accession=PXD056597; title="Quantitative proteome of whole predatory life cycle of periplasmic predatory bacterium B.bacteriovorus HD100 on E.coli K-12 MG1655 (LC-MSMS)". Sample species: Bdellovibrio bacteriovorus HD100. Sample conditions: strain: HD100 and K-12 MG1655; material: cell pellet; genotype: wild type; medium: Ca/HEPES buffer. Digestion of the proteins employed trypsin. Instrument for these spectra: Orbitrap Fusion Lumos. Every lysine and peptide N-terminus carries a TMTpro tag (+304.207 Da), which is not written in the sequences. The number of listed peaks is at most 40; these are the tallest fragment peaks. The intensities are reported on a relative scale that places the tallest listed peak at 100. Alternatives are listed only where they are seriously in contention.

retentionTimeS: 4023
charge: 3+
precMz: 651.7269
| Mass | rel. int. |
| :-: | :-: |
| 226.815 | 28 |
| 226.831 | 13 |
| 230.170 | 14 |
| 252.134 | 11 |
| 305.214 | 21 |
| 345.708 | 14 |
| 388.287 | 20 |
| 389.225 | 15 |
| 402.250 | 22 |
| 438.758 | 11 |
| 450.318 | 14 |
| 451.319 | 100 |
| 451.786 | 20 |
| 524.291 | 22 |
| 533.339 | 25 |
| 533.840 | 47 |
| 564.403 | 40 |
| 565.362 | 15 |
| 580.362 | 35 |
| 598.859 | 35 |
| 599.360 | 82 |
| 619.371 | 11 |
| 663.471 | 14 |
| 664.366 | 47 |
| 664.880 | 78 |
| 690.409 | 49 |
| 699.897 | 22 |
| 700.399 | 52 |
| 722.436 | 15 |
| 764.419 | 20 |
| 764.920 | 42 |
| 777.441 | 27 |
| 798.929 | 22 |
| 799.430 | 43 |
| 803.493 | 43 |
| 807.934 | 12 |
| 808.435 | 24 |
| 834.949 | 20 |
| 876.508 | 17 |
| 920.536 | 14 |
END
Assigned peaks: 451.319 is y1 | 564.403 is y2 | 663.471 is y3 | 777.441 is b5 | 876.508 is b6 | 305.214 is whole tag
Interpretation: SSANIVNGATAVIK
Confidence in the match: 90%
Explained intensity: 19% | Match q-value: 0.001 | Residues whose order the peaks leave open: S1-I5, N7-A11